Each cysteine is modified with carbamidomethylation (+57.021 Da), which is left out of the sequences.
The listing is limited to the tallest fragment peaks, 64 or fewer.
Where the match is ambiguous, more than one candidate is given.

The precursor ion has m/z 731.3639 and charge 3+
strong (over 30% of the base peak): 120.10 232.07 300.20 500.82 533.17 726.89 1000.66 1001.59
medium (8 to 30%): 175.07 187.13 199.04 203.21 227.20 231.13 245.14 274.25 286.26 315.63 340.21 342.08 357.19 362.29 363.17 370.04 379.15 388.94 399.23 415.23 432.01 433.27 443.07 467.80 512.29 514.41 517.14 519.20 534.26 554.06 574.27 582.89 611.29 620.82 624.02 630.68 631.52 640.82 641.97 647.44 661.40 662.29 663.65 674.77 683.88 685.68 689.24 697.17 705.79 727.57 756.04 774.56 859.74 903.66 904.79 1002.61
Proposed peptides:
1. ADLVTEMVGEFPELQGLMGR (0.99)
Formula: C95H154N24O31S2; Theoretical neutral mass: 2191.0653 Da; Bonds covered: 12 of 19; Protein's organism: Methylorubrum extorquens; Precursor neutral mass: 2191.070 Da
What each peak is: 120.10 (imm(F)), 175.07 (y(1)), 187.13 (b(2)), 232.07 (y(2)), 300.20 (b(3)), 363.17 (y(3)), 399.23 (b(4)), 500.82 (y(9)^2+), 533.17 (y(5)), 534.26 (y(5) isotope), 574.27 (y(10)^2+), 611.29 (b(6)-H2O), 661.40 (y(6)), 774.56 (y(7)), 903.66 (y(8)), 1000.66 (y(9)), 1001.59 (y(9) isotope)

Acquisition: Species of origin: Methylorubrum extorquens PA1. Sample details: strain: PA1; material: bacterial cells. Proteins were proteolysed with trypsin. Note that the data were acquired on Orbitrap Fusion with HCD fragmentation. Fragments were measured at unit resolution, so match them within 0.5 m/z.